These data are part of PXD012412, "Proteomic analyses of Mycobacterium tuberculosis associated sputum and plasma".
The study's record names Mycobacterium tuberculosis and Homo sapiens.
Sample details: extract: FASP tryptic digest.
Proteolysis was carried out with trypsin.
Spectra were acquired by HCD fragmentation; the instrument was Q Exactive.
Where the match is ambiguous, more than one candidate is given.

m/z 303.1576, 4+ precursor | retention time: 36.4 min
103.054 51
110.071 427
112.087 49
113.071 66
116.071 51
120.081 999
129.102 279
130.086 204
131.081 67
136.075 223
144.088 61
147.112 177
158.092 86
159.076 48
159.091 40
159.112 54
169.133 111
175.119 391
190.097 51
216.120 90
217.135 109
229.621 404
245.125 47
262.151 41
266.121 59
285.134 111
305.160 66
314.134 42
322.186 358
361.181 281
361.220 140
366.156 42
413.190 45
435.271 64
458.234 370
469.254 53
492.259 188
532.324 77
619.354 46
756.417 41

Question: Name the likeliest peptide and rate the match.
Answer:
1) GTTGHHSPLFR	0.99

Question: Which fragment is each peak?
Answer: 120.08: immonium F, 110.07: immonium H, 175.12: y1, 322.19: y2, 158.09: y1-NH3, 532.32: y4, 131.08: a2, 305.16: y2-NH3, 435.27: y3, 112.09: immonium R-NH3, 159.08: b2, 619.35: y5, 756.42: y6

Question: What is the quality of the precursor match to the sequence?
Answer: A theoretical m/z of 303.1585 puts the error at -3.1 ppm.

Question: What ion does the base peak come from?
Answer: What appears at m/z 120.081 is immonium F, namely the immonium ion of phenylalanine.